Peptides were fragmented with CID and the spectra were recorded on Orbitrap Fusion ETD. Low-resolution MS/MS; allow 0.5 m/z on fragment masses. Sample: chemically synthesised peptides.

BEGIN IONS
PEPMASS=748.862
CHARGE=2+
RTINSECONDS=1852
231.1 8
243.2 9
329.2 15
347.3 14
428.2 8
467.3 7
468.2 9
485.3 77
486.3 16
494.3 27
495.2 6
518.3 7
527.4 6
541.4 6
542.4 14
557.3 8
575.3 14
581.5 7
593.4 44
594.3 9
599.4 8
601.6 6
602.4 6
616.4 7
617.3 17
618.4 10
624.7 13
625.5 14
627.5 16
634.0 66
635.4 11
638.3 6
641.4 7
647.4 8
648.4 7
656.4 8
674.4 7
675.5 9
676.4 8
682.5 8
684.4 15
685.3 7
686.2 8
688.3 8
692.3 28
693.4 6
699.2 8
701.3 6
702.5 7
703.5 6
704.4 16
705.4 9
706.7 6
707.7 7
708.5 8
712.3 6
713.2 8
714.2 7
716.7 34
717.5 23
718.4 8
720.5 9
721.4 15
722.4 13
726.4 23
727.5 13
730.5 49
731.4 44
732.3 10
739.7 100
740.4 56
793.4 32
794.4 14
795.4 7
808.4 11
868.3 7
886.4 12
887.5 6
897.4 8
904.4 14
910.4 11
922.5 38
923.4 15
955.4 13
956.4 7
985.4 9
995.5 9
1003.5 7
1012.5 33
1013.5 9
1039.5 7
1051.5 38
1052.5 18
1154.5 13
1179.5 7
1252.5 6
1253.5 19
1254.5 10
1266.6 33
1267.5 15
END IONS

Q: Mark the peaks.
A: y(3)+ 347.3, y(4)+ 494.3, y(5)+ 593.4, y(6)+ 692.3, y(7)+ 793.4, y(8)+ 922.5, y(9)+ 1051.5, y(10)+ 1179.5, y(11)+ 1266.6, y(11)++ 634.0, b(2)+ 231.1, b(5)+ 575.3, b(6)+ 704.4, b(9)+ 1003.5, y(2)-NH3+ 243.2, y(3)-H2O+ 329.2, y(6)-H2O+ 674.4, b(4)-H2O+ 428.2, b(6)-H2O+ 686.2, b(8)-H2O+ 886.4, b(9)-H2O+ 985.4, b(8)+ or y(8)-H2O+ 904.4, precursor-H2O++ 739.7, y(4)+ isotope 495.2, y(5)+ isotope 594.3, y(6)+ isotope 693.4, b(6)+ isotope 705.4, y(7)+ isotope 794.4, y(8)+ isotope 923.4, y(9)+ isotope 1052.5, y(11)+ isotope 1267.5

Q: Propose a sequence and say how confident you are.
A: TESQEETVVM[Oxidation]SLK
P(correct): 99%